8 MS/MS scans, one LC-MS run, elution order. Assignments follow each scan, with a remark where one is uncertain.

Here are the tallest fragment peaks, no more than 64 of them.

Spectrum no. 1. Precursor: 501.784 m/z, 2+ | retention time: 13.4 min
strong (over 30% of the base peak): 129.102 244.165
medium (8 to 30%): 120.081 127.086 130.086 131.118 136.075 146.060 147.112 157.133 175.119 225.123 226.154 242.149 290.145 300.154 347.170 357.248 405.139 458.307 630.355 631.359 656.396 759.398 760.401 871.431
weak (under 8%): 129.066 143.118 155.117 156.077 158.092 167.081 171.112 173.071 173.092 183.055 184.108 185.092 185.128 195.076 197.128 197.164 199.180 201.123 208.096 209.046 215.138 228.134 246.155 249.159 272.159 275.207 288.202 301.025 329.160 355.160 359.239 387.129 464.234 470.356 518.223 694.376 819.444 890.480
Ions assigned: 147.112 y1; 244.165 y2; 357.248 y3; 656.396 y5; 347.170 b3; 759.398 b6; 129.102 y1-H2O; 130.086 y1-NH3; 226.154 y2-H2O; 329.160 b3-H2O; 143.118 imm K(ac)
Match: M[+15.9949]AKEK[+42.0106]LPK (40%); or [+42.0106]-M[+15.9949]AKEKLPK (20%); or anything else (40%)
Positional isomers that this scan does not fully resolve.

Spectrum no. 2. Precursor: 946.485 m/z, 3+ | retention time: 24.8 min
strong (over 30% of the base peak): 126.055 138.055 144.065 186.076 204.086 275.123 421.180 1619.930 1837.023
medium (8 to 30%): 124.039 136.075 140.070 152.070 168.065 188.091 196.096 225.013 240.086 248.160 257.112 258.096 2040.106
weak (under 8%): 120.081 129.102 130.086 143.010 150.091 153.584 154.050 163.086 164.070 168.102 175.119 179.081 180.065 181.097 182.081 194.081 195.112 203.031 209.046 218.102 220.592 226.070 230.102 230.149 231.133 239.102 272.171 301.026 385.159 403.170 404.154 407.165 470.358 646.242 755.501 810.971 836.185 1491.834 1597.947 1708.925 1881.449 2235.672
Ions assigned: none
Match: not identified

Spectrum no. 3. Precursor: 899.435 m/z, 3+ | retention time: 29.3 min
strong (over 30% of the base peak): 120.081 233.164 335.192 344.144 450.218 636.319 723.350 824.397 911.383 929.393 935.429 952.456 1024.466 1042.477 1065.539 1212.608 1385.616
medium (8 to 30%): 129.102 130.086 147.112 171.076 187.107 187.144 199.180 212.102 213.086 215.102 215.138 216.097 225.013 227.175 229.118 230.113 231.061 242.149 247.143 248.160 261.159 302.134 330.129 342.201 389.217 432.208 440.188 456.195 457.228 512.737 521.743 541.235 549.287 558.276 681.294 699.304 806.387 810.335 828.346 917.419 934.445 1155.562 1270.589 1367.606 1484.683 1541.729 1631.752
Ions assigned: 147.112 y1; 248.160 y2; 335.192 y3; 216.097 b2; 440.188 b4; 541.235 b5; 699.304 b7; 828.346 b8; 929.393 b9; 1042.477 b10; 521.743 b10++; 1155.562 b11; 1270.589 b12; 1385.616 b13; 1484.683 b14; 1631.752 b15; 129.102 y1-H2O; 130.086 y1-NH3; 432.208 y4-NH3; 806.387 y8-NH3; 934.445 y9-NH3; 681.294 b7-H2O; 810.335 b8-H2O; 911.383 b9-H2O; 456.195 b9-H2O++; 1024.466 b10-H2O; 512.737 b10-H2O++; 1367.606 b13-H2O; 187.107 int. SV; 187.144 int. TL-CO; 199.180 int. LL-CO; 212.102 int. QT-H2O; 215.102 int. DV; 215.138 int. TL; 227.175 int. LL; 229.118 int. LD; 230.113 int. QT; 231.061 int. DD; 233.164 int. FI-CO; 242.149 int. IQ; 247.143 int. VF; 261.159 int. FI; 330.129 int. DDV; 342.201 int. LLD; 344.144 int. LDD; 389.217 int. FIQ; 457.228 int. LLDD; 120.081 imm F
Match: NTSHTGTETLLDDVFIQTSSVNSTK via the M+1 peak (90%)
Formula: C113H183N31O45; Cleavages seen: 15 of 24; Order not shown by the fragments: N1-T2, S3-H4, G6-T7, I16-N22

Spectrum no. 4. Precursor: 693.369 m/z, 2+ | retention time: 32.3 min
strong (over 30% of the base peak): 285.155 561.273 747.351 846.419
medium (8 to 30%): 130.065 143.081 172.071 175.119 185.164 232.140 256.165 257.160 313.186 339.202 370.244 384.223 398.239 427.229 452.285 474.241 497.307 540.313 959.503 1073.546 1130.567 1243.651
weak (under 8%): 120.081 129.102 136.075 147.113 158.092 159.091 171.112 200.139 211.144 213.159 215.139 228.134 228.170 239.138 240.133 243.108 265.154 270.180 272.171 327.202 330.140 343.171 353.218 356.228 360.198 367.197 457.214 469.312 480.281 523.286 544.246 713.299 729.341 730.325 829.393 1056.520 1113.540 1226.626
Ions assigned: none
Match: no peptide assigned

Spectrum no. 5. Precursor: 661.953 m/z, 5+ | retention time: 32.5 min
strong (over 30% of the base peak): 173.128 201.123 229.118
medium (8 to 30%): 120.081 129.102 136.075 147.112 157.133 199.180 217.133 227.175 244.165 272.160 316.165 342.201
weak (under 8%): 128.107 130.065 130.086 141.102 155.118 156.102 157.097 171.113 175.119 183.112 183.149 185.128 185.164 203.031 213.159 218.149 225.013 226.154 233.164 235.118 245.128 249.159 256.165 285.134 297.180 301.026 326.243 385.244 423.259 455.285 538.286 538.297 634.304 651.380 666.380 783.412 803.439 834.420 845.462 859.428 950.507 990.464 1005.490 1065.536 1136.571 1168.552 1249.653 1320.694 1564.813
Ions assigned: none
Match: unidentified

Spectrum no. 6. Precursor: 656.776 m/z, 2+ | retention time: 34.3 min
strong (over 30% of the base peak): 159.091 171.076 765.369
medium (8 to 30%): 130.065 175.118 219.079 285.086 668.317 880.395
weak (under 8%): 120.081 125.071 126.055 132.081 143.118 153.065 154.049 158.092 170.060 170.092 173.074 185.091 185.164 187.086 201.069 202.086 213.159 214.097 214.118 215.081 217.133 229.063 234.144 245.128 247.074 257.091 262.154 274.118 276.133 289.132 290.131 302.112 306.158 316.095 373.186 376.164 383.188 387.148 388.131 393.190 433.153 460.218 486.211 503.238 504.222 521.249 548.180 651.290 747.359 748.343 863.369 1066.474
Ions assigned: none
Match: no peptide assigned

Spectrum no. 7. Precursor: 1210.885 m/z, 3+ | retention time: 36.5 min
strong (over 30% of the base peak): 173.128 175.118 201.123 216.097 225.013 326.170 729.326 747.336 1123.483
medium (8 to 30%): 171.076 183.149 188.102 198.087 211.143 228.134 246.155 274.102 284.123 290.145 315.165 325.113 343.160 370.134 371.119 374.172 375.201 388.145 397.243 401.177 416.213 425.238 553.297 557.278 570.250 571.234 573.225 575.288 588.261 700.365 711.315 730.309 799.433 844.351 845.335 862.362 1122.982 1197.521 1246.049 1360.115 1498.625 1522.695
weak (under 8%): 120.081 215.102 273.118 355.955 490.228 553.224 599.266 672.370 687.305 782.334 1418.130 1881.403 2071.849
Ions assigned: none
Match: unidentified

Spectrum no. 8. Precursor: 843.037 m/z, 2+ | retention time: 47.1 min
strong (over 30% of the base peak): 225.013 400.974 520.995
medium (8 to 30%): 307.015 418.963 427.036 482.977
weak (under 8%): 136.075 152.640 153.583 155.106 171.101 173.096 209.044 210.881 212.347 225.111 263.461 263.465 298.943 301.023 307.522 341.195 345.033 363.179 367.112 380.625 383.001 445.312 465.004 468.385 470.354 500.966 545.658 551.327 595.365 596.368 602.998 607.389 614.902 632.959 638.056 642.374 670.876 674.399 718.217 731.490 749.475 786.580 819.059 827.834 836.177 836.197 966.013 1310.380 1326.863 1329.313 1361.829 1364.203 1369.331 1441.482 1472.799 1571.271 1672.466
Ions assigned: none
Match: none found

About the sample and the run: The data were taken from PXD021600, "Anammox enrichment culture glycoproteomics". The study covers Candidatus Kuenenia stuttgartensis and Candidatus Brocadia sapporoensis. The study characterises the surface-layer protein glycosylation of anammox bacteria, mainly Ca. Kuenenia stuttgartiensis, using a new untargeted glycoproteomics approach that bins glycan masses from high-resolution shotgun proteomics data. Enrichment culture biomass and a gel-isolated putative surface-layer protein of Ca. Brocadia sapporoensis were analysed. Bead-beating lysis, TCA precipitation, reduction/alkylation, trypsin digestion, HLB desalting, optional ZIC glycopeptide enrichment or in-gel digestion; nanoLC C18 on Q Exactive Plus, DDA top10 (MS2 17K or 140K resolution). Conditions of this sample: material: enrichment culture biomass. Peptides were produced with trypsin as the protease. Precursors were fragmented using HCD.